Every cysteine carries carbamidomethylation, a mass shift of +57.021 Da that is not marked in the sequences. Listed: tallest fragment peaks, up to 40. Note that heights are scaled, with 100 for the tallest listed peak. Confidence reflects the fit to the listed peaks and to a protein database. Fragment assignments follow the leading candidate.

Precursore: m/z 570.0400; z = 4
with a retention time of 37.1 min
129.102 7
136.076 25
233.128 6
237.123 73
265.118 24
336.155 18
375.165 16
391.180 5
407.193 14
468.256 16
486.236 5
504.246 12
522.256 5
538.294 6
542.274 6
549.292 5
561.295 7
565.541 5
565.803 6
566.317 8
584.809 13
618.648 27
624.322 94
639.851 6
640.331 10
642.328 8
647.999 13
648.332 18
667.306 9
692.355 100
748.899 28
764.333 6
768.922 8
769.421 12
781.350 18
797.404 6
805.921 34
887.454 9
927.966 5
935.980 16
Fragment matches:
* 692.355 = y12++
* 624.322 = y16+++
* 237.123 = a2
* 805.921 = y14++
* 748.899 = y13++
* 136.076 = imm. Y
* 265.118 = b2
* 336.155 = b3
* 781.350 = b7
* 648.332 = y17+++ isotope
* 375.165 = internal PYN
* 935.980 = y16++
* 468.256 = y4
* 407.193 = b4
* 647.999 = y17+++
* 584.809 = y10++
* 504.246 = b5
* 640.331 = y11-NH3++
* 887.454 = y15++
* 667.306 = b6
* 129.102 = y1-H2O
* 764.333 = b7-NH3
* 797.404 = y14-NH3++
* 565.541 = prec-H2O++++
* 486.236 = b5-H2O
* 549.292 = y9++
Best candidate: TYAAPYNISQAMEKQLPHSK
Confidence in the match: very high
Modifications: none | Formula: C101H157N27O31S | Backbone bonds with an ion: 10 of 19 | Residues the ladder does not order: T1-Y2, S9-Q10, M12-L16, P17-K20

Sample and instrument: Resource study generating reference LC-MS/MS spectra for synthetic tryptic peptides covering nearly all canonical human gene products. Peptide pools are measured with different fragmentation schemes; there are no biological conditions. Recorded for this sample: run type: standard. Frag. method: HCD. The sample consists of synthetic peptides.